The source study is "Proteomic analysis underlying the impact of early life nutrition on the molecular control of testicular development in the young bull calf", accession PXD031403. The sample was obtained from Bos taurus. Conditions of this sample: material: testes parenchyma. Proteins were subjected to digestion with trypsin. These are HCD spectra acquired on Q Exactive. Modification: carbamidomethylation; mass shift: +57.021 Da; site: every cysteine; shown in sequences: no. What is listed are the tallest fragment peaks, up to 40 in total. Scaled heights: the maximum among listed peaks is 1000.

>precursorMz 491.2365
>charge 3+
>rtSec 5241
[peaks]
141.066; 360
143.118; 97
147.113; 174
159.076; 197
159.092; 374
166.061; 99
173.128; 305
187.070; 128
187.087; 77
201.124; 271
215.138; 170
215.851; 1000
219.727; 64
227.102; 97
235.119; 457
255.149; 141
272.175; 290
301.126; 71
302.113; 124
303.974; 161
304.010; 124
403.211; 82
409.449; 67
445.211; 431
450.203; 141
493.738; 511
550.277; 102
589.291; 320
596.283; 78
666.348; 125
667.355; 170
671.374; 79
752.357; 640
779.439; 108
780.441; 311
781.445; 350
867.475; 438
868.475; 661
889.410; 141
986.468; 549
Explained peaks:
  159.076 a2
  159.092 immonium W
  187.070 b2
  255.149 y2-NH3
  272.175 y2
  403.211 y3
  445.211 y6^2
  493.738 y7^2
  550.277 y8^2
  589.291 y4
  752.357 y5
  889.410 y6
  986.468 y7
Top candidate: ADWLPHYWMPR (firm, 99%)
Modifications: none
Molecular formula: C71H94N18O15S
Error: +0.7 ppm
Bond coverage: 8 of 10
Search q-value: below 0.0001
Protein match: Asparagine synthetase [glutamine-hydrolyzing] (ASNS, Q1LZA3)
Organism: Bos taurus
Neutral mass: 1470.688 Da